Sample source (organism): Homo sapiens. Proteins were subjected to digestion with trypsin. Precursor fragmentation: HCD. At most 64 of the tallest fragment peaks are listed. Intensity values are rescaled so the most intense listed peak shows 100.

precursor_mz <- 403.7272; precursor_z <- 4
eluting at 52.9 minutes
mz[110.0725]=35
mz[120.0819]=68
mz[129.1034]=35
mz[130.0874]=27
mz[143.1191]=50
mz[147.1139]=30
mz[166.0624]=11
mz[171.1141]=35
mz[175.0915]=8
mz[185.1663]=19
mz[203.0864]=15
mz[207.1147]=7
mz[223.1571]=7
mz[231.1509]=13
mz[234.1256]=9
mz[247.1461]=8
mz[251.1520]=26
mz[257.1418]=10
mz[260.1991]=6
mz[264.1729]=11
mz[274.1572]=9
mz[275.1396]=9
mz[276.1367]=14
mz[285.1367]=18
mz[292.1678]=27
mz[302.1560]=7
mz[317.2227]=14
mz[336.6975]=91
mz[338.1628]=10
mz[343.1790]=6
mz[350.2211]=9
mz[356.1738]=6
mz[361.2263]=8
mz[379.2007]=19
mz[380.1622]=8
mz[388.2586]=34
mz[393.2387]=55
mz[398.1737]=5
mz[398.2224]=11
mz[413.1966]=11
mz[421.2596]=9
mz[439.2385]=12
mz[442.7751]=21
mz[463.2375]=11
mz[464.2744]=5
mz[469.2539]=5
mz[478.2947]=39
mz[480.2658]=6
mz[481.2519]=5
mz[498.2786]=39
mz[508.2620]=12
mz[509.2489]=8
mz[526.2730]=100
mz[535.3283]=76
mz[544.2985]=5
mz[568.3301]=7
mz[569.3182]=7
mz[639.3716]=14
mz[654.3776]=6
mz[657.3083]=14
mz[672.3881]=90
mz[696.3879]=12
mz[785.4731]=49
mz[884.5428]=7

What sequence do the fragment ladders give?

The precursor sits at m/z 403.7272 with charge 4+, so the neutral mass is 1610.880 Da.

The y ions, taken from the C-terminus, build up from water plus a proton (19.018):
y1 147.1139: +128.0961 = K
y2 260.1991: +113.0852 = L/I
y3 317.2227: +57.0236 = G
y4 388.2586: +71.0359 = A
y5 535.3283: +147.0697 = F
y6 672.3881: +137.0598 = H
y7 785.4731: +113.0850 = L/I
y8 884.5428: +99.0697 = V
Remainder from the last y ion to MH+: 727.34 = an unresolved gap

b ladder, starting at 1.007 for a proton, read from the N-terminus:
b2 292.1678: +291.1605 = a gap, perhaps K + Y
b3 379.2007: +87.0329 = S
b4 526.2730: +147.0723 = F
b5 657.3083: +131.0353 = M

Between the cleavages of b 657.3083 and y 884.5428, by the precursor mass: 71.04 = A

The steps fix <291.1605>SFMAVLHFAGLK, where a mass stands for residues that they leave open. Mass does not tell L from I, so L stands for either.

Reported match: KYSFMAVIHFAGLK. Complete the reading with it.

291.1605 Da is KY, whose residues add up to 291.158.
Total: 1610.864 Da calculated, 1610.880 Da from the precursor.

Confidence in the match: confident
Annotation:
- y_1, 147.1139
- y_2, 260.1991
- y_3, 317.2227
- y_4, 388.2586
- y_5, 535.3283
- y_6, 672.3881
- y_6 2+, 336.6975
- y_7, 785.4731
- y_7 2+, 393.2387
- y_8, 884.5428
- y_8 2+, 442.7751
- y_9 2+, 478.2947
- b_2, 292.1678
- b_3, 379.2007
- b_4, 526.2730
- b_5, 657.3083
- y_1-H2O, 129.1034
- y_1-NH3, 130.0874
- b_2-H2O, 274.1572
- b_2-NH3, 275.1396
- b_4-H2O, 508.2620
- b_4-NH3, 509.2489
- a_2, 264.1729
- a_4, 498.2786
- internal AV-CO, 143.1191
- internal AV, 171.1141
- internal MA-CO, 175.0915
- internal MA, 203.0864
- internal IH-CO, 223.1571
- internal IH, 251.1520
- internal HF-CO, 257.1418
- internal FAG, 276.1367
- internal HF, 285.1367
- internal MAV, 302.1560
- internal VIH, 350.2211
- internal HFA, 356.1738
- internal YSF-H2O, 380.1622
- internal YSF, 398.1737
- internal IHF, 398.2224
- internal HFAG, 413.1966
- internal AVIH, 421.2596
- imm. H, 110.0725
- imm. F, 120.0819